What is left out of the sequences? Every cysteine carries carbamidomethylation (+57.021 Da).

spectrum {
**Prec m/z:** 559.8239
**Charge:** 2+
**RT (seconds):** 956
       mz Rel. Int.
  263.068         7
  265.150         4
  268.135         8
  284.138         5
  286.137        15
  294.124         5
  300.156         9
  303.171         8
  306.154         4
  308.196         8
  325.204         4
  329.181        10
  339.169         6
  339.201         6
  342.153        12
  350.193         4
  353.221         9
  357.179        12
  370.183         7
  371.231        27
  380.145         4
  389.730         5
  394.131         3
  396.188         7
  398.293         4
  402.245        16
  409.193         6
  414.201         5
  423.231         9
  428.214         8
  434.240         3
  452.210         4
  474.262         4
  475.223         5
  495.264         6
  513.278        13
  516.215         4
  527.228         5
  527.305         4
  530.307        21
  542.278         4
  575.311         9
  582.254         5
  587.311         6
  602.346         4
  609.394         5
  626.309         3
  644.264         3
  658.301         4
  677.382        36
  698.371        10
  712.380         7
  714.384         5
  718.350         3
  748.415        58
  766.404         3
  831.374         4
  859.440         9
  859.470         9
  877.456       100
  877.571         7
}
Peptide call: LKEAFQNIR
Confidence: confident
Alternative assignments: -
Modified residues: none
Calculated mass: 1117.6244 Da
Precursor error: +7.9 ppm
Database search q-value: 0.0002
From protein: Predicted protein (LOC123428044, F2DFX0)
Species: Hordeum vulgare
Measured neutral mass: 1117.633 Da
Stretches of unproven order: L1-K2, N7-R9
Ions assigned:
  402.245 y(3) +NIR
  530.307 y(4) +Q
  677.382 y(5) +F
  748.415 y(6) +A
  877.456 y(7) +E
  371.231 b(3) +LKE
  513.278 y(4)-NH3
  859.440 y(7)-H2O
  353.221 b(3)-H2O
  350.193 b(6)-H2O++
  329.181 int. KEA

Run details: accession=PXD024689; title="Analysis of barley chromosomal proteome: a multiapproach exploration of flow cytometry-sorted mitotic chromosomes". organism=Hordeum vulgare. Conditions of this sample: strain: Morex. Protein digestion was performed with trypsin. Note that the instrument was maXis.